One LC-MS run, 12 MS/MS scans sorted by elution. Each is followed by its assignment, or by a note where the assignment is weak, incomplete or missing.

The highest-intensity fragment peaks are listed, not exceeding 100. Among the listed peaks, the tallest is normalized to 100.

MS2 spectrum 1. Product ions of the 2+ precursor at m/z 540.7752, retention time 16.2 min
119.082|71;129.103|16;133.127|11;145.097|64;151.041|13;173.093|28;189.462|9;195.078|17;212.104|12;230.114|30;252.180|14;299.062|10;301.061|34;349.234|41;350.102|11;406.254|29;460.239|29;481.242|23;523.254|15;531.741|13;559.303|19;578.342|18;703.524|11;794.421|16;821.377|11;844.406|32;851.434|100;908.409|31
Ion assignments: 252.18 -> y2 +PK(+8.01), 349.23 -> y3 +P, 406.25 -> y4 +G, 578.34 -> y6 +TA, 794.42 -> y8 +SE, 851.43 -> y9 +G, 230.11 -> b2 +TQ, 481.24 -> y10-H2O²⁺, 212.10 -> b2-H2O, 908.41 -> b10-H2O, 145.10 -> TA-CO internal, 173.09 -> TA internal
Leading candidate: TQGSETAGPPK(+8.01)
Match confidence: confident
Protein match: Surfeit locus protein 6 (SURF6, O75683)

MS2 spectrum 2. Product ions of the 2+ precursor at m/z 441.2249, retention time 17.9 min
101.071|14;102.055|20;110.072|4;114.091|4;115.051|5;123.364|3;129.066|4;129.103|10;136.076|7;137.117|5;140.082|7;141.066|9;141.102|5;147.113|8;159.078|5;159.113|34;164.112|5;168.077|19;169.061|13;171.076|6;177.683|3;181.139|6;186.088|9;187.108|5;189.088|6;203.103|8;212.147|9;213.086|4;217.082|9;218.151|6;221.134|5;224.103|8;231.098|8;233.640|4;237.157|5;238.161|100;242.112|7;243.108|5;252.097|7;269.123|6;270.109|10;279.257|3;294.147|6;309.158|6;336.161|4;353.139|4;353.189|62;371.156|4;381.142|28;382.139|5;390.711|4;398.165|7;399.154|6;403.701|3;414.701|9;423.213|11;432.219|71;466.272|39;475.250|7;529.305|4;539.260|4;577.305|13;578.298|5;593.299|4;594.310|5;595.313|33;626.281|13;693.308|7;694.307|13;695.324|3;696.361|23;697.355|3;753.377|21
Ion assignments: 181.14 -> y1 +R(+6.02), 238.16 -> y2 +G, 353.19 -> y3 +D, 466.27 -> y4 +I, 233.64 -> y4²⁺, 595.31 -> y5 +E, 696.36 -> y6 +T, 753.38 -> y7 +G, 186.09 -> b2 +QG, 164.11 -> y1-NH3, 221.13 -> y2-NH3, 336.16 -> y3-NH3, 577.31 -> y5-H2O, 168.08 -> b2-H2O, 169.06 -> b2-NH3, 269.12 -> b3-H2O, 270.11 -> b3-NH3, 398.17 -> b4-H2O, 399.15 -> b4-NH3, 626.28 -> b6-H2O, 101.07 -> a1, 432.22 -> precursor-H2O²⁺, 141.07 -> GT-H2O internal, 159.08 -> GT internal, 203.10 -> TE-CO internal, 213.09 -> TE-H2O internal, 231.10 -> TE internal, 102.06 -> Imm-E
Leading candidate: QGTEIDGR(+6.02)
Match confidence: confident
Protein match: Nucleolin (NCL, P19338)

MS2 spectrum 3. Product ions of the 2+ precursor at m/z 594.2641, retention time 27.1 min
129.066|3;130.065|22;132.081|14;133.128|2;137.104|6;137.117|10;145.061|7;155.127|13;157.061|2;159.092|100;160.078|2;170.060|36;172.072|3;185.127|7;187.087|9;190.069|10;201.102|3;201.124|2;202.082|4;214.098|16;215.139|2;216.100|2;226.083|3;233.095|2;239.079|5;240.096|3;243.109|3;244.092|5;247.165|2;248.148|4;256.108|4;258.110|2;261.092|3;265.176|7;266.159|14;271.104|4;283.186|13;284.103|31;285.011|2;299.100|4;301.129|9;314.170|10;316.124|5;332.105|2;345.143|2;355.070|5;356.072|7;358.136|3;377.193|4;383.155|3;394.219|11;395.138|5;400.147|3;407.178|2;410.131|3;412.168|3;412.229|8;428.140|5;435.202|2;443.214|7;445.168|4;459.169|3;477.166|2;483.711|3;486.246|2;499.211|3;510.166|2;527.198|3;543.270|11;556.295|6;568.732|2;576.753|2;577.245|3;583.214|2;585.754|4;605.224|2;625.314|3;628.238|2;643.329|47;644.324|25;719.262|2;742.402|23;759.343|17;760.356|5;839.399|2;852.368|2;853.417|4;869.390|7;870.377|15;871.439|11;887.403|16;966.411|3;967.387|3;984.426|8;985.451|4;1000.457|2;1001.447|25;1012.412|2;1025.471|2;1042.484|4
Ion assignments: 155.13 -> y1 +K(+8.01), 283.19 -> y2 +Q, 412.23 -> y3 +E, 543.27 -> y4 +M, 644.32 -> y5 +T, 759.34 -> y6 +D, 887.40 -> y7 +Q, 1001.45 -> y8 +N, 301.13 -> b2 +WN, 137.12 -> y1-H2O, 265.18 -> y2-H2O, 266.16 -> y2-NH3, 394.22 -> y3-H2O, 869.39 -> y7-H2O, 870.38 -> y7-NH3, 435.20 -> y7-H2O²⁺, 984.43 -> y8-NH3, 284.10 -> b2-NH3, 628.24 -> b5-NH3, 585.75 -> precursor-NH3²⁺, 216.10 -> QD-CO internal, 233.10 -> TM internal, 240.10 -> EQ-H2O internal, 243.11 -> NQ internal, 244.09 -> QD internal, 258.11 -> EQ internal, 261.09 -> ME internal, 345.14 -> QDT internal, 358.14 -> NQD internal, 477.17 -> DTME internal, 159.09 -> Imm-W
Leading candidate: WNQDTMEQK(+8.01)
Match confidence: confident
Protein match: Splicing factor 1 (SF1, Q15637)

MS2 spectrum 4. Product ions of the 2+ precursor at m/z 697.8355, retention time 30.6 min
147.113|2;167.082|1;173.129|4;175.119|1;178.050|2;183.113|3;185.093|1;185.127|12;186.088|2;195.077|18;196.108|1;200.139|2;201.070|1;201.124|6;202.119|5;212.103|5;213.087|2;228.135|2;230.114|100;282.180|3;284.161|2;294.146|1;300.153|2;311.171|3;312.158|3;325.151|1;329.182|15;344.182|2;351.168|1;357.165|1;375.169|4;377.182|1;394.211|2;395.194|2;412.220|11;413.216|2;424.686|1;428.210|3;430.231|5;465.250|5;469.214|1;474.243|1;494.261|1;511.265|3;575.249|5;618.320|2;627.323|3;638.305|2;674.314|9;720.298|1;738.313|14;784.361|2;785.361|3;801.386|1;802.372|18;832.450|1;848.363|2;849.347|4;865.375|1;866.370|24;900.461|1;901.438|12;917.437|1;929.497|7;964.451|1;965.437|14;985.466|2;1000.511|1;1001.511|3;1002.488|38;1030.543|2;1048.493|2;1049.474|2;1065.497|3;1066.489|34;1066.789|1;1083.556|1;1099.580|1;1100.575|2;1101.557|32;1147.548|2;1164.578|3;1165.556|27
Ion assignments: 185.13 -> y1 +R(+10.01), 300.15 -> y2 +D, 428.21 -> y3 +Q, 575.25 -> y4 +M(+15.99), 738.31 -> y5 +Y, 866.37 -> y6 +Q, 965.44 -> y7 +V, 1066.49 -> y8 +T, 1165.56 -> y9 +V, 230.11 -> b2 +TQ, 329.18 -> b3 +V, 430.23 -> b4 +T, 674.31 -> y5-CH4SO, 720.30 -> y5-H2O, 802.37 -> y6-CH4SO, 848.36 -> y6-H2O, 849.35 -> y6-NH3, 424.69 -> y6-H2O²⁺, 901.44 -> y7-CH4SO, 1002.49 -> y8-CH4SO, 1101.56 -> y9-CH4SO, 1147.55 -> y9-H2O, 638.31 -> y10-H2O²⁺, 212.10 -> b2-H2O, 213.09 -> b2-NH3, 311.17 -> b3-H2O, 312.16 -> b3-NH3, 412.22 -> b4-H2O, 202.12 -> a2, 173.13 -> VT-CO internal, 183.11 -> VT-H2O internal, 200.14 -> QV-CO internal, 201.12 -> VT internal, 228.14 -> QV internal
Leading candidate: TQVTVQYM(+15.99)QDR(+10.01)
Match confidence: confident
Protein match: S-adenosylmethionine synthase isoform type-2 (MAT2A, P31153)

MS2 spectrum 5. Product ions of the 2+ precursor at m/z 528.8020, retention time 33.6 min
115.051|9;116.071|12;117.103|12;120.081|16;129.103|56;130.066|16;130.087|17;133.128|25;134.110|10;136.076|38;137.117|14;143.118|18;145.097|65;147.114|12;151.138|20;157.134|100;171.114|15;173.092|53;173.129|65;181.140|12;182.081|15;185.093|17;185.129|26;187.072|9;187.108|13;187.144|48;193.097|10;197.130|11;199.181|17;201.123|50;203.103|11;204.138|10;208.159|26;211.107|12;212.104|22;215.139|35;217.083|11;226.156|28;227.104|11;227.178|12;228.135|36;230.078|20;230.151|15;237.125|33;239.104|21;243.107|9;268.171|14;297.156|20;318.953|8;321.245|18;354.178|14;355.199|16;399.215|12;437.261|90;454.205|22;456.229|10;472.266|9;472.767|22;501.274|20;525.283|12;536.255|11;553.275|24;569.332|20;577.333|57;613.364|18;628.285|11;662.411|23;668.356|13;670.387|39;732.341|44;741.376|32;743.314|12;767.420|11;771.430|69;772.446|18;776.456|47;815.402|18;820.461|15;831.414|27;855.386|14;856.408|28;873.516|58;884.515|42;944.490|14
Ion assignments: 181.14 -> y1 +R(+6.02), 268.17 -> y2 +S, 355.20 -> y3 +S, 569.33 -> y5 +TI, 670.39 -> y6 +T, 771.43 -> y7 +T, 884.52 -> y8 +L, 173.09 -> b2 +TA, 145.10 -> a2
Leading candidate: TALTTTISSR(+6.02)
Match confidence: confident
Protein match: Methylthioribose-1-phosphate isomerase (MRI1, Q9BV20)

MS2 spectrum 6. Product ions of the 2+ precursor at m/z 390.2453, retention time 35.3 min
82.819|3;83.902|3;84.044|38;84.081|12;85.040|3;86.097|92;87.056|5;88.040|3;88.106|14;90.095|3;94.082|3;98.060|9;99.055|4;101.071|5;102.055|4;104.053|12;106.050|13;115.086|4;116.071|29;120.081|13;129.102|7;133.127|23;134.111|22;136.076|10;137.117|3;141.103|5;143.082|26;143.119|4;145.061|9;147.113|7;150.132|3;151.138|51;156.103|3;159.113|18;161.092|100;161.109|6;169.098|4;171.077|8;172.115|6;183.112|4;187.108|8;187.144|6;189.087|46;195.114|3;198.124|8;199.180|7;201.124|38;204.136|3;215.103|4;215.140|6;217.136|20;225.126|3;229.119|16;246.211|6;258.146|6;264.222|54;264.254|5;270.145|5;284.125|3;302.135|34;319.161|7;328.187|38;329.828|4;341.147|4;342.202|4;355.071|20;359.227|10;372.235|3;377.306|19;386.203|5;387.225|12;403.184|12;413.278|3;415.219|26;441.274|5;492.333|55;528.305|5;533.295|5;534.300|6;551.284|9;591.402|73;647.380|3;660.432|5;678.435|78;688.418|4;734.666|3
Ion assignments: 151.14 -> y1 +K(+4.03), 264.22 -> y2 +L, 377.31 -> y3 +I, 492.33 -> y4 +D, 591.40 -> y5 +V, 678.44 -> y6 +S, 189.09 -> b2 +TS, 403.18 -> b4 +VD, 133.13 -> y1-H2O, 134.11 -> y1-NH3, 246.21 -> y2-H2O, 171.08 -> b2-H2O, 270.15 -> b3-H2O, 161.09 -> a2, 159.11 -> SV-CO internal, 169.10 -> SV-H2O internal, 187.11 -> SV internal, 201.12 -> DI-CO internal, 215.10 -> VD internal, 229.12 -> DI internal, 284.13 -> SVD-H2O internal, 302.14 -> SVD internal, 328.19 -> VDI internal, 342.20 -> DIL internal, 415.22 -> SVDI internal, 441.27 -> VDIL internal, 86.10 -> Imm-L/I, 88.04 -> Imm-D
Leading candidate: TSVDILK(+4.03)
Match confidence: likely
Not ruled out: TSVDIIK(+4.03), unlikely

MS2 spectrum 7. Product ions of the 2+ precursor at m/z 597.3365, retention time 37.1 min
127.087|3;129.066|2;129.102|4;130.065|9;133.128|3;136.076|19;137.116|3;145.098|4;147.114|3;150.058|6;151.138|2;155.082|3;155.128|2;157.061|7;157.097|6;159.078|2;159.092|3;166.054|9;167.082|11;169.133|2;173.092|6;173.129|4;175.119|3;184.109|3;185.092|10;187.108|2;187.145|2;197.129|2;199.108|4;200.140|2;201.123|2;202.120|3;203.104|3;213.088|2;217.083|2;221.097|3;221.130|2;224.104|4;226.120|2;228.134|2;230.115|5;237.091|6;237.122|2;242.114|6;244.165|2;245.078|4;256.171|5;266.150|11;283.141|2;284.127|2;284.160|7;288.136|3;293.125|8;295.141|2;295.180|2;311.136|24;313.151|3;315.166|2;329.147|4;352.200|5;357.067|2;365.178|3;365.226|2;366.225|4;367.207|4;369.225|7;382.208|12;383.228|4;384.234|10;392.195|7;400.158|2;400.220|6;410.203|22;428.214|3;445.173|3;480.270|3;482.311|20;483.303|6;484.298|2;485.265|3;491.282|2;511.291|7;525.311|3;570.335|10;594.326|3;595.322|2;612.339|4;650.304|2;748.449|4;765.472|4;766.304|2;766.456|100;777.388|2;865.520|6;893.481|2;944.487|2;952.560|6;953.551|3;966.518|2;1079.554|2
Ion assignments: 155.13 -> y1 +K(+8.01), 256.17 -> y2 +T, 384.23 -> y3 +Q, 483.30 -> y4 +V, 570.34 -> y5 +S, 766.46 -> y7 +PV, 865.52 -> y8 +V, 952.56 -> y9 +S, 525.31 -> y10²⁺ +P, 242.11 -> b3 +SGP, 329.15 -> b4 +S, 428.21 -> b5 +V, 137.12 -> y1-H2O, 366.23 -> y3-H2O, 367.21 -> y3-NH3, 748.45 -> y7-H2O, 224.10 -> b3-H2O, 311.14 -> b4-H2O, 410.20 -> b5-H2O, 400.22 -> a5, 266.15 -> PSV-H2O internal, 284.16 -> PSV internal, 315.17 -> SVQ internal, 383.23 -> SVPV internal, 511.29 -> PVSVQ internal, 612.34 -> PVSVQT internal
Leading candidate: SGPSVPVSVQTK(+8.01)
Match confidence: confident
Protein match: WW domain-binding protein 11 (WBP11, Q9Y2W2)

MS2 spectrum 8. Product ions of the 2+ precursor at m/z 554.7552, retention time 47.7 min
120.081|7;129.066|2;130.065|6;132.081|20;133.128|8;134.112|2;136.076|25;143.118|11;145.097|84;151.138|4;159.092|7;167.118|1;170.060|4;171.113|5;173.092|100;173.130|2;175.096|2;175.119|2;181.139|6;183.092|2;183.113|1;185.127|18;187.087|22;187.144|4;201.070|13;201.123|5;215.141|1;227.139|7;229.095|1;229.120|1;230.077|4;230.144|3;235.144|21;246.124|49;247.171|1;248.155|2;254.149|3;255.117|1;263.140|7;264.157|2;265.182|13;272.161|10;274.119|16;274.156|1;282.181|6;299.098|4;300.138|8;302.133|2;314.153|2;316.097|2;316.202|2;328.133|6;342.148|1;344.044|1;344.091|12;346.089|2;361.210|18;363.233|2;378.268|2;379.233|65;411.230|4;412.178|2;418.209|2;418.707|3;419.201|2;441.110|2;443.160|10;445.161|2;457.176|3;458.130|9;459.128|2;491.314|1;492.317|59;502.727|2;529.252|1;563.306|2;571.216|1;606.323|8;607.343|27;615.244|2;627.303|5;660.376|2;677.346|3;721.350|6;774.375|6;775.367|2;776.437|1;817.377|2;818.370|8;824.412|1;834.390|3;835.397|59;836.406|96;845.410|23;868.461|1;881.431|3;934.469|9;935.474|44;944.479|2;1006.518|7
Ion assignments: 151.14 -> y1 +K[+4.0251], 265.18 -> y2 +N, 378.27 -> y3 +L, 606.32 -> y4 +C[+125.0477], 721.35 -> y5 +D, 835.40 -> y6 +N, 274.12 -> b2 +SW, 133.13 -> y1-H2O, 134.11 -> y1-NH3, 247.17 -> y2-H2O, 248.16 -> y2-NH3, 817.38 -> y6-H2O, 818.37 -> y6-NH3, 502.73 -> y7-NH3²⁺, 246.12 -> a2, 159.09 -> Imm-W
Leading candidate: SWNDC[+125.0477]LNK[+4.0251]
Match confidence: probable
Protein match: FACT complex subunit SPT16 (SUPT16H, Q9Y5B9)

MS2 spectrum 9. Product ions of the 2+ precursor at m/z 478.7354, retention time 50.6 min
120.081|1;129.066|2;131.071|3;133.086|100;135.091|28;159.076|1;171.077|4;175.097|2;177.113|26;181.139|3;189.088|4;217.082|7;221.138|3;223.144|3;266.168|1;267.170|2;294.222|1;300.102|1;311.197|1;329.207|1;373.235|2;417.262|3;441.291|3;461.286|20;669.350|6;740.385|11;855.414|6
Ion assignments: 181.14 -> y1 +R[+6.0201], 294.22 -> y2 +I, 441.29 -> y3 +F, 669.35 -> y4 +C[+125.0477], 740.39 -> y5 +A, 855.41 -> y6 +D, 217.08 -> b2 +TD, 189.09 -> a2, 120.08 -> Imm-F
Leading candidate: TDAC[+125.0477]FIR[+6.0201]
Match confidence: probable
Protein match: 26S proteasome regulatory subunit 7 (PSMC2, P35998)

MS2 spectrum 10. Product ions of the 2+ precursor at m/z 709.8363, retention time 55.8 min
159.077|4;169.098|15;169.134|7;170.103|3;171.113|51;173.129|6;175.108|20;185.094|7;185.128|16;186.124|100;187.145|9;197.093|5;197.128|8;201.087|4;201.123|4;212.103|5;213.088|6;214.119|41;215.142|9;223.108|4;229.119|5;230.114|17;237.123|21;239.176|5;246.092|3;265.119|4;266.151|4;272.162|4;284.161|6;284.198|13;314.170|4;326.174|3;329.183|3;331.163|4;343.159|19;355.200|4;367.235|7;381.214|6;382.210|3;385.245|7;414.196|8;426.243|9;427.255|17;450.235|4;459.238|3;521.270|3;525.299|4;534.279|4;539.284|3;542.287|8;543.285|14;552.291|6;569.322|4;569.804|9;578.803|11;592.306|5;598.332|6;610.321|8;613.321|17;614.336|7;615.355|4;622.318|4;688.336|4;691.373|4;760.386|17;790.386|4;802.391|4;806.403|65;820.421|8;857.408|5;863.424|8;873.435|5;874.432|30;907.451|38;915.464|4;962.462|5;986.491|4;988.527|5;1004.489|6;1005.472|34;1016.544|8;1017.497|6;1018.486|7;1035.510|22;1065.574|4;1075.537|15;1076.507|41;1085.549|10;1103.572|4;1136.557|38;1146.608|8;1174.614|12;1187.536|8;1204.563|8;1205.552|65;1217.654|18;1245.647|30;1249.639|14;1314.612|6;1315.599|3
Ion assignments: 185.13 -> y1 +R(+10.01), 314.17 -> y2 +E, 427.26 -> y3 +I, 542.29 -> y4 +D, 613.32 -> y5 +A, 760.39 -> y6 +F, 874.43 -> y7 +N, 1005.47 -> y8 +M, 1076.51 -> y9 +A, 1205.55 -> y10 +E, 214.12 -> b2 +NV, 343.16 -> b3 +E, 414.20 -> b4 +A, 857.41 -> y7-NH3, 1187.54 -> y10-H2O, 197.09 -> b2-NH3, 186.12 -> a2
Leading candidate: NVEAMNFADIER(+10.01)
Match confidence: confident
Protein match: Dihydrolipoyllysine-residue succinyltransferase component of 2-oxoglutarate dehydrogenase complex, mitochondrial (DLST, P36957)

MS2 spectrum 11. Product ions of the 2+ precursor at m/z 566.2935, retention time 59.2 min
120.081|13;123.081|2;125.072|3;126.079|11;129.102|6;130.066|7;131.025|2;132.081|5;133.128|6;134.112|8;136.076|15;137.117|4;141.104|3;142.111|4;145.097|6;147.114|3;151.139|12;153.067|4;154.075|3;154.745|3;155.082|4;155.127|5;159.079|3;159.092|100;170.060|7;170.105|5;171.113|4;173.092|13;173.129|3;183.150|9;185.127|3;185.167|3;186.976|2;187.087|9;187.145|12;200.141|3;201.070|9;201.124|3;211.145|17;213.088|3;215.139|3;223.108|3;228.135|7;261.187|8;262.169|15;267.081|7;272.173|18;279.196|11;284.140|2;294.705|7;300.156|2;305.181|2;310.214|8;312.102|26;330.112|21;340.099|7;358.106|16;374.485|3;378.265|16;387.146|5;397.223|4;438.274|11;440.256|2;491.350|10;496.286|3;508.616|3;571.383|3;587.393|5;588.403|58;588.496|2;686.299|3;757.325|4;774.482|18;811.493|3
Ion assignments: 151.14 -> y1 +K[+4.0251], 279.20 -> y2 +Q, 378.27 -> y3 +V, 491.35 -> y4 +L, 588.40 -> y5 +P, 294.71 -> y5²⁺, 774.48 -> y6 +W, 358.11 -> b2 +EC[+125.0477], 133.13 -> y1-H2O, 134.11 -> y1-NH3, 261.19 -> y2-H2O, 262.17 -> y2-NH3, 340.10 -> b2-H2O, 330.11 -> a2, 183.15 -> PL-CO internal, 200.14 -> VQ-CO internal, 211.15 -> PL internal, 228.14 -> VQ internal, 284.14 -> WP internal, 310.21 -> PLV internal, 397.22 -> WPL internal, 438.27 -> PLVQ internal, 159.09 -> Imm-W
Leading candidate: EC[+125.0477]WPLVQK[+4.0251]
Match confidence: probable
Protein match: KRR1 small subunit processome component homolog (KRR1, Q13601)

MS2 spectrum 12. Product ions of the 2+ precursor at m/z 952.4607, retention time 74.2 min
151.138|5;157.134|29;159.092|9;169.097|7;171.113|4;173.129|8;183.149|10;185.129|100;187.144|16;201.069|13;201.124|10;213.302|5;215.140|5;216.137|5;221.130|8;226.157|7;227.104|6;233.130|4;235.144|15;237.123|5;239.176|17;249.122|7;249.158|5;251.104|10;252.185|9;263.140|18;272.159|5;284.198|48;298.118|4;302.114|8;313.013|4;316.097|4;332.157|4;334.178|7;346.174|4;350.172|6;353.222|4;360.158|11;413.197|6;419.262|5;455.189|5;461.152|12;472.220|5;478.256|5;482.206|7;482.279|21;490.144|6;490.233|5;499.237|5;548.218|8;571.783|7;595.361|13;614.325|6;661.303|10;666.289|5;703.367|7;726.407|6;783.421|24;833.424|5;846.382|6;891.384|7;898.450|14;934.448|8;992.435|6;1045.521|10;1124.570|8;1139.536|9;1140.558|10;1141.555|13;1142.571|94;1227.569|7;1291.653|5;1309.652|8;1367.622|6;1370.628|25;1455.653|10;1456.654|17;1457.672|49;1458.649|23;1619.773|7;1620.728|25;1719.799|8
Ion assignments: 151.14 -> y1 +K[+4.0251], 252.19 -> y2 +T, 482.28 -> y4 +TE, 595.36 -> y5 +I, 726.41 -> y6 +M, 783.42 -> y7 +G, 898.45 -> y8 +D, 1045.52 -> y9 +F, 1142.57 -> y10 +P, 571.78 -> y10²⁺, 1370.63 -> y11 +C[+125.0477], 1457.67 -> y12 +S, 1620.73 -> y13 +Y, 1719.80 -> y14 +V, 185.13 -> b2 +IA, 284.20 -> b3 +V, 1124.57 -> y10-H2O, 157.13 -> a2, 171.11 -> AV internal, 187.14 -> IT-CO internal, 215.14 -> IT internal, 235.14 -> VY-CO internal, 251.10 -> YS internal, 263.14 -> VY internal, 316.10 -> SC[+125.0477] internal, 334.18 -> AVY internal, 350.17 -> VYS internal, 360.16 -> PFD internal, 548.22 -> PFDGM internal, 661.30 -> PFDGMI internal
Leading candidate: IAVYSC[+125.0477]PFDGMITETK[+4.0251]
Match confidence: probable
Protein match: T-complex protein 1 subunit theta (CCT8, P50990)

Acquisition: Organism(s): Homo sapiens. Proteolysis was carried out with trypsin. These are HCD spectra acquired on Q Exactive Plus.